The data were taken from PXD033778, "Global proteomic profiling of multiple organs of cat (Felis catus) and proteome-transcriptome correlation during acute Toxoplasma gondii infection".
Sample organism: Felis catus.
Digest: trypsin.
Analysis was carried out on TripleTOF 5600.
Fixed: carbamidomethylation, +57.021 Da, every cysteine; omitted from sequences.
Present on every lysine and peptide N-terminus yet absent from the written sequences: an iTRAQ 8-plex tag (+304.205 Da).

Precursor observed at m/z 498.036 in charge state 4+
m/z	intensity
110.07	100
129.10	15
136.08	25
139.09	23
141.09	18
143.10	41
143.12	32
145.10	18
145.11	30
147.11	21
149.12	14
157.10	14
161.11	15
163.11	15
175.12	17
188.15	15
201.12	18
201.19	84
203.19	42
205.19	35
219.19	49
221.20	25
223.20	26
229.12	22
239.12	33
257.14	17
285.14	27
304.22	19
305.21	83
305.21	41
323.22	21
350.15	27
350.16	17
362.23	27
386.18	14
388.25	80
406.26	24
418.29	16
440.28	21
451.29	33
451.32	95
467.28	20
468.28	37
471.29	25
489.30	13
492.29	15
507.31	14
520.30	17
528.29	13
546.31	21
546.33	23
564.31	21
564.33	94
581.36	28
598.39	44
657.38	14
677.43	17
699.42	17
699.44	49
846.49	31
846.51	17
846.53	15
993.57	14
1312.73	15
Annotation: 451.32 is y1 +K, 598.39 is y2 +F, 699.44 is y3 +T, 846.51 is y4 +F, 492.29 is y5 2+ +H, 1312.73 is y8 +VET, 406.26 is b1 +T, 507.31 is b2 +T, 564.33 is b3 +G, 677.43 is b4 +I, 581.36 is y2-NH3, 489.30 is b2-H2O, 546.33 is b3-H2O, 386.18 is internal-THF, 110.07 is imm. H, 305.21 is tag ion
Interpretation: TTGIVETHFTFK
ID confidence: 99%
Modified residues: only the fixed ones
Chemical formula: C78[13C]14H145N21[15N]2O25
Monoisotopic mass: 1988.1192 Da
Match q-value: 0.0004